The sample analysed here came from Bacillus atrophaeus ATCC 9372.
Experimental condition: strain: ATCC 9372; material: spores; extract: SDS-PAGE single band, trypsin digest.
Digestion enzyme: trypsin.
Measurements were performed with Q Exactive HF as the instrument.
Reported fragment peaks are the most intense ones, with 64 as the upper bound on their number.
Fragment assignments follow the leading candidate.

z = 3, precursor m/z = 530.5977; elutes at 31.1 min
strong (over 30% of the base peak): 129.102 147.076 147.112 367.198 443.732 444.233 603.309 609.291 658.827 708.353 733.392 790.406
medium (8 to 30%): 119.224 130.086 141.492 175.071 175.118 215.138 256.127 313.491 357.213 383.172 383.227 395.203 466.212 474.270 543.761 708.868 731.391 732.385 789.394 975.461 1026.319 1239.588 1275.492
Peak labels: 175.12 y1 +R, 474.27 y4 +EGI, 603.31 y5 +E, 731.39 y6 +K, 975.46 y8 +DE, 609.29 y10^2 +NQ, 658.83 y11^2 +V, 708.35 y12^2 +V, 175.07 b2 +SS, 543.76 y9-NH3^2, 256.13 b3-H2O, 147.08 a2
Suggested sequence: SSVVNQDEKEEGIR
Estimated probability: 99%
PTMs: none
Molecular formula: C64H108N20O27
Intensity explained: 42%
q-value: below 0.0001
Protein: 3-dehydroquinate synthase (aroB, A0ABN3ZE44)
Organism: Bacillus atrophaeus
Neutral mass: 1588.771 Da
Order not fixed by the main ion series: N5-Q6, D7-E8, E11-I13